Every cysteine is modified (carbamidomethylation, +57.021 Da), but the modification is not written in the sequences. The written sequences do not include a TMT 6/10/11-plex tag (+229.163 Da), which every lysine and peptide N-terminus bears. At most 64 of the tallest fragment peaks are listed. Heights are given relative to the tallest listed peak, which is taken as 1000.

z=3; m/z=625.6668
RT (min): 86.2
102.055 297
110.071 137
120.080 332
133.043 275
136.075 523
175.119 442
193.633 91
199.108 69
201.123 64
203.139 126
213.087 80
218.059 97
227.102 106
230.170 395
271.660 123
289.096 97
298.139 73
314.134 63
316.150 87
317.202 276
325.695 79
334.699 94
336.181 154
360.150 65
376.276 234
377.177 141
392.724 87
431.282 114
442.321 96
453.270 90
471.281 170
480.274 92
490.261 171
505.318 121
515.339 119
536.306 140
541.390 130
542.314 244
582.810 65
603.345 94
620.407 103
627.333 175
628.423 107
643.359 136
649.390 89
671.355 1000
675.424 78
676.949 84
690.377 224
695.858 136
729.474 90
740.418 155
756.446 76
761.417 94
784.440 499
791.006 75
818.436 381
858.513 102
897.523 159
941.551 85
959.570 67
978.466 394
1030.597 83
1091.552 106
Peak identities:
y1	175.119
y3	377.177
y4	490.261
y5	603.345
y6	690.377
y7	761.417
y8	818.436
y9	978.466
y10	1091.552
b1	317.202
b3	542.314
b4	671.355
b5	784.440
b6	897.523
y3-NH3	360.150
a4	643.359
a5	756.446
CGA internal	289.096
ISD-H2O internal	298.139
ISD internal	316.150
imm E	102.055
imm C(cam)	133.043
intact tag	230.170
Call: SPQELLCGASLISDR
How sure: 99%
Formula: C76[13C]4H136N21[15N]O27S; Error: +0.8 ppm; Share of listed intensity explained: 53%; Protein match: Prothrombin (F2, P00735); Protein positions: 388-402; Protein's organism: Bos taurus; Measured neutral mass: 1873.979 Da

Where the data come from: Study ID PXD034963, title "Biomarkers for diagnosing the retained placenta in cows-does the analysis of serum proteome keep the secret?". Sampled organism(s): Bos taurus. Conditions of this sample: material: serum; time: 12-24 h after calving; mixed groups: retained placenta and physiologic puerperium samples plus pooled internal standard. The proteins underwent trypsin digestion. Mass spectrometer used: Q Exactive.